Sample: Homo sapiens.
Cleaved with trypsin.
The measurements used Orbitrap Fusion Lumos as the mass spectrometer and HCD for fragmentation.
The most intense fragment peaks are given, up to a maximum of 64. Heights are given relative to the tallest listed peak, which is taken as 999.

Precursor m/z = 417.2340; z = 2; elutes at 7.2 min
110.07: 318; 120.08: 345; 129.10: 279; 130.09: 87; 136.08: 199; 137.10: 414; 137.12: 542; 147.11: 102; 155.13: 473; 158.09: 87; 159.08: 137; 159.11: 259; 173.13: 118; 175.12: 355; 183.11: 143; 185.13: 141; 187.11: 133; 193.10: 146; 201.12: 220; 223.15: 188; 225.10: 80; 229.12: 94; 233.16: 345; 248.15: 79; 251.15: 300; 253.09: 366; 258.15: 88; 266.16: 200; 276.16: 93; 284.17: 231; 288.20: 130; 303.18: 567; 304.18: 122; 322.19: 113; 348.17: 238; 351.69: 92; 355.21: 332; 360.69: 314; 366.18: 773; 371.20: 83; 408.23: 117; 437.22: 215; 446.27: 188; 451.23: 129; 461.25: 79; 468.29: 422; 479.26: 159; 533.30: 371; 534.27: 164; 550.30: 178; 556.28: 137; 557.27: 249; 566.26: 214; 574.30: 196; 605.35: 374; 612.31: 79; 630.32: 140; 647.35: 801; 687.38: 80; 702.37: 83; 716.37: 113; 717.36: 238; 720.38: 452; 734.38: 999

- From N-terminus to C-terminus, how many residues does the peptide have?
  Its length is 7 residues.

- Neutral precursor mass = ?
  That works out to 832.453 Da: (m/z − 1.00728) × 2.

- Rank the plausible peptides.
  LDHLAEK[Label:13C(6)15N(2)]
Confidence in the match: 99%

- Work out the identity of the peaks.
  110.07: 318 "imm. H"; 120.08: 345 "n/a"; 129.10: 279 "n/a"; 130.09: 87 "n/a"; 136.08: 199 "n/a"; 137.10: 414 "n/a"; 137.12: 542 "y1-H2O"; 147.11: 102 "n/a"; 155.13: 473 "y1"; 158.09: 87 "n/a"; 159.08: 137 "n/a"; 159.11: 259 "n/a"; 173.13: 118 "n/a"; 175.12: 355 "n/a"; 183.11: 143 "n/a"; 185.13: 141 "n/a"; 187.11: 133 "n/a"; 193.10: 146 "n/a"; 201.12: 220 "a2"; 223.15: 188 "n/a"; 225.10: 80 "n/a"; 229.12: 94 "b2"; 233.16: 345 "n/a"; 248.15: 79 "n/a"; 251.15: 300 "n/a"; 253.09: 366 "n/a"; 258.15: 88 "n/a"; 266.16: 200 "y2-H2O"; 276.16: 93 "n/a"; 284.17: 231 "y2"; 288.20: 130 "n/a"; 303.18: 567 "y5++"; 304.18: 122 "n/a"; 322.19: 113 "internal-HLA"; 348.17: 238 "b3-H2O"; 351.69: 92 "y6-H2O++"; 355.21: 332 "y3"; 360.69: 314 "y6++"; 366.18: 773 "b3"; 371.20: 83 "n/a"; 408.23: 117 "precursor-H2O++"; 437.22: 215 "internal-DHLA"; 446.27: 188 "n/a"; 451.23: 129 "internal-HLAE"; 461.25: 79 "b4-H2O"; 468.29: 422 "y4"; 479.26: 159 "b4"; 533.30: 371 "n/a"; 534.27: 164 "n/a"; 550.30: 178 "b5"; 556.28: 137 "n/a"; 557.27: 249 "n/a"; 566.26: 214 "n/a"; 574.30: 196 "n/a"; 605.35: 374 "y5"; 612.31: 79 "n/a"; 630.32: 140 "n/a"; 647.35: 801 "n/a"; 687.38: 80 "n/a"; 702.37: 83 "y6-H2O"; 716.37: 113 "n/a"; 717.36: 238 "n/a"; 720.38: 452 "y6"; 734.38: 999 "n/a"

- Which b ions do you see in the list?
  b2, b3, b4 and b5.

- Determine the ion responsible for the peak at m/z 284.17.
  m/z: 284.17 | Ion: y2 | Description: the last 2 residues (EK), charge 1+

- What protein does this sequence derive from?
  Alpha-actinin-1 (ACTN1, P12814), residues 392 to 398 (other genes whose proteins hold it: 1).